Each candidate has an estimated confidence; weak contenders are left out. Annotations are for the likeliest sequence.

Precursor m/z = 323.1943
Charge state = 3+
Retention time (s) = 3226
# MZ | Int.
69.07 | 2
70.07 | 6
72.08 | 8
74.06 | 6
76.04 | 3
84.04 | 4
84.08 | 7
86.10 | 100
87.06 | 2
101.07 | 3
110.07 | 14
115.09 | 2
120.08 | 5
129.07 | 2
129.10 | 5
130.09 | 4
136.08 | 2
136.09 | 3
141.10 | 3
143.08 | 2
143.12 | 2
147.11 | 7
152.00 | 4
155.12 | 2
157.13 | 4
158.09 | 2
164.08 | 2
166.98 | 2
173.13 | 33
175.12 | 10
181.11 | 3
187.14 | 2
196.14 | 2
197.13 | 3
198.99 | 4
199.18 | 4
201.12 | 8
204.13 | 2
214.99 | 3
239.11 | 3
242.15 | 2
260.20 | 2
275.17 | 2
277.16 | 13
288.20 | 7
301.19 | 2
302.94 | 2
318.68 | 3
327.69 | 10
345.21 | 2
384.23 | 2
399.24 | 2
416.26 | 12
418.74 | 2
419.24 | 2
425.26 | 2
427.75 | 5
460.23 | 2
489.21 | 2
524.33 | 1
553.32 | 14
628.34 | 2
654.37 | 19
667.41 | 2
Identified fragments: y1 (175.12); y2 (288.20); y3 (416.26); y4 (553.32); y4²⁺ (277.16); y5 (654.37); y5²⁺ (327.69); y6²⁺ (384.23); y7²⁺ (427.75); b2 (201.12); y1-NH3 (158.09); y3-NH3 (399.24); y5-H2O²⁺ (318.68); y7-H2O²⁺ (418.74); a2 (173.13); internal TH (239.11); internal QL (242.15); immonium T (74.06); immonium Q-NH3 (84.04); immonium L/I (86.10); immonium Q (101.07); immonium H (110.07)
Suggested sequence: LSLTHQLR
Chance of being right: 0.99
Modifications: none
Formula: C42H74N14O12
Matched intensity: 70%
Bond coverage: 7 of 7

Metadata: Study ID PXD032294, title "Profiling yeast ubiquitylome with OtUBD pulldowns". Sample from Saccharomyces cerevisiae. The sample: material: whole cell lysate, affinity pulldown eluate; medium: YPD; time: mid-exponential phase. Proteolytic enzyme: trypsin. Measurements were performed with Q Exactive as the instrument.